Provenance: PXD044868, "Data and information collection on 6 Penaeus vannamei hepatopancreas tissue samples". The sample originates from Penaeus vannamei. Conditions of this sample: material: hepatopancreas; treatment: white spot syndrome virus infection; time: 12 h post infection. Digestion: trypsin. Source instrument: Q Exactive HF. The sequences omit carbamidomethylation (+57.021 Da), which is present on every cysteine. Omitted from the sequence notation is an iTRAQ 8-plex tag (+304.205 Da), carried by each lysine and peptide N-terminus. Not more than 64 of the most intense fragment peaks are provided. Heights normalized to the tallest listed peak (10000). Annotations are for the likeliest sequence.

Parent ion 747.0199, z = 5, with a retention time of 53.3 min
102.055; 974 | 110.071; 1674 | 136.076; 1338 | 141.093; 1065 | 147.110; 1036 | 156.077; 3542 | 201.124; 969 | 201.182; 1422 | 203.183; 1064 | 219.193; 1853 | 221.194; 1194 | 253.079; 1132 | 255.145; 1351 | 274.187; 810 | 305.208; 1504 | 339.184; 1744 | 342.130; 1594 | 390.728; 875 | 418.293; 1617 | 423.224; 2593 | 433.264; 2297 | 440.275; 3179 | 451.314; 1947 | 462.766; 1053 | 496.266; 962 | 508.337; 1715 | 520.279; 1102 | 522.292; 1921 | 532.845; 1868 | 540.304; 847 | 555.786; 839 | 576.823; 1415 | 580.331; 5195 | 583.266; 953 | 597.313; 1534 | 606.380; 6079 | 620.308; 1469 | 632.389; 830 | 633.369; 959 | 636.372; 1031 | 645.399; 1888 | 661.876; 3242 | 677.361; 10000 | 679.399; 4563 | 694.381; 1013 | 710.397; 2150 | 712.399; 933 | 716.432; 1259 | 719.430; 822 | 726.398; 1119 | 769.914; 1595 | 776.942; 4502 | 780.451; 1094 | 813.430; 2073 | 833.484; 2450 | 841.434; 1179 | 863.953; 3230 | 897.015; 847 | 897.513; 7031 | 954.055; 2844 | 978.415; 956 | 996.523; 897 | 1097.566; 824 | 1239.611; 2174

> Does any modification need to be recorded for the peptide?
Negative.

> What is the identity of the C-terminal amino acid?
K = lysine.

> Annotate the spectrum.
immonium E = 102.06 | immonium H = 110.07 | int PED = 342.13 | b1 = 418.29 | y1 = 451.31 | y6²⁺ = 462.77 | y2 = 508.34 | b4²⁺ = 532.85 | int PEDLQ = 583.27 | b5²⁺ = 606.38 | b3 = 632.39 | y3 = 645.40 | y4 = 716.43 | b7²⁺ = 719.43 | b8²⁺ = 776.94 | b9²⁺ = 833.48 | b10²⁺ = 897.51 | b11²⁺ = 954.06

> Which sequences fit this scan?
LVDKFPEDLQLVTSSEGILNAHAHGK
Assignment confidence: 0.99

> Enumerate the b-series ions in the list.
b1, b3, b4, b5, b7, b8, b9, b10 and b11.